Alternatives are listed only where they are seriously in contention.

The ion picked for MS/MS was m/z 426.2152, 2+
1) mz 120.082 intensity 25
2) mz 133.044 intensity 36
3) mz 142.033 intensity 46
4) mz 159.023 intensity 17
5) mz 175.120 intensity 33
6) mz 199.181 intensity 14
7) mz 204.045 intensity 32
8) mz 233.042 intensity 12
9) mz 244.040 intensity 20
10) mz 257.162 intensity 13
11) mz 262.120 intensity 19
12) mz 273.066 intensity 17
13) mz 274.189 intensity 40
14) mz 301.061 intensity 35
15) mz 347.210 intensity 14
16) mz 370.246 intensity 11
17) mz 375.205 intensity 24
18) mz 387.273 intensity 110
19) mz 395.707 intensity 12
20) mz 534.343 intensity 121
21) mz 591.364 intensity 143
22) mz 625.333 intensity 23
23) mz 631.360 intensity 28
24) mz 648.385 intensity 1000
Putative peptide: [Carbamyl]-C[Carbamidomethyl]GGFLVR - probable, 90%
PTMs: carbamylation on the N-terminus and carbamidomethylation on C1 | Error: +4.6 ppm | Cleavages seen: 6 of 6 | Protein: Cathepsin G (CTSG, P08311) | Organism: Homo sapiens
Fragment ions:
  120.082 imm F
  133.044 imm C(cam)
  175.120 y1
  204.045 b1
  257.162 y2-NH3
  262.120 internal GGF
  274.189 y2
  370.246 y3-NH3
  375.205 internal GGFL
  387.273 y3
  534.343 y4
  591.364 y5
  631.360 y6-NH3
  648.385 y6

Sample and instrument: Species: Homo sapiens. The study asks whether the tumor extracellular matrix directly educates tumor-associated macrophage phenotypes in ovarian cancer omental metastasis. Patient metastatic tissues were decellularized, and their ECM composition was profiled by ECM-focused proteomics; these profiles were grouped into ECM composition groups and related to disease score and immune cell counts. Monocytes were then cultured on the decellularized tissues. Sample conditions: clinical group: ovarian cancer metastasis; extract: ECM enrichment, urea solubilization, trypsin digest. The protease here was trypsin. Measurements were performed with Q Exactive as the instrument.